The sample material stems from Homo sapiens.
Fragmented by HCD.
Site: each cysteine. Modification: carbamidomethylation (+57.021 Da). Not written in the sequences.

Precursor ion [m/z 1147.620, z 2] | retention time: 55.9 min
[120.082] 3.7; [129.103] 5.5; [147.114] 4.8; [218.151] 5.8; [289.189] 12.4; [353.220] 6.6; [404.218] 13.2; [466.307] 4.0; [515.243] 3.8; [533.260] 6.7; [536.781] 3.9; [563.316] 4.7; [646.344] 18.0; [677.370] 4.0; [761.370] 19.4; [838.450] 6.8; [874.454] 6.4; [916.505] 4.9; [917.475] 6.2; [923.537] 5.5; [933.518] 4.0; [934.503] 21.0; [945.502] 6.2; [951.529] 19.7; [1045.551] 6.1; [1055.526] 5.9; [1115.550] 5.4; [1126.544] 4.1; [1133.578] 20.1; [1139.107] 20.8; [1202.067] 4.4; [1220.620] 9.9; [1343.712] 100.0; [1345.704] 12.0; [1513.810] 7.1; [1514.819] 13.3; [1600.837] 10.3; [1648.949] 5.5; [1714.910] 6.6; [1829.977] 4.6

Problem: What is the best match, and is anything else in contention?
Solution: {"(pyro)-QKILNNSGLPITSAIDLEDAAK": "firm, 99%"}

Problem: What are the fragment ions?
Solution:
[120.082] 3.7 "unassigned"; [129.103] 5.5 "y1-H2O"; [147.114] 4.8 "y1"; [218.151] 5.8 "y2"; [289.189] 12.4 "y3"; [353.220] 6.6 "b3"; [404.218] 13.2 "y4"; [466.307] 4.0 "b4"; [515.243] 3.8 "y5-H2O"; [533.260] 6.7 "y5"; [536.781] 3.9 "unassigned"; [563.316] 4.7 "b5-NH3"; [646.344] 18.0 "y6"; [677.370] 4.0 "b6-NH3"; [761.370] 19.4 "y7"; [838.450] 6.8 "b8"; [874.454] 6.4 "y8"; [916.505] 4.9 "unassigned"; [917.475] 6.2 "unassigned"; [923.537] 5.5 "a9"; [933.518] 4.0 "b9-H2O"; [934.503] 21.0 "b9-NH3"; [945.502] 6.2 "y9"; [951.529] 19.7 "b9"; [1045.551] 6.1 "unassigned"; [1055.526] 5.9 "unassigned"; [1115.550] 5.4 "y11-H2O"; [1126.544] 4.1 "unassigned"; [1133.578] 20.1 "y11"; [1139.107] 20.8 "p-NH3²⁺"; [1202.067] 4.4 "unassigned"; [1220.620] 9.9 "unassigned"; [1343.712] 100.0 "y13"; [1345.704] 12.0 "unassigned"; [1513.810] 7.1 "y15"; [1514.819] 13.3 "unassigned"; [1600.837] 10.3 "y16"; [1648.949] 5.5 "unassigned"; [1714.910] 6.6 "y17"; [1829.977] 4.6 "unassigned"

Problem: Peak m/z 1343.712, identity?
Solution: The ion observed at m/z 1343.712 is y13. It represents the last 13 residues (PITSAIDLEDAAK), charge 1+.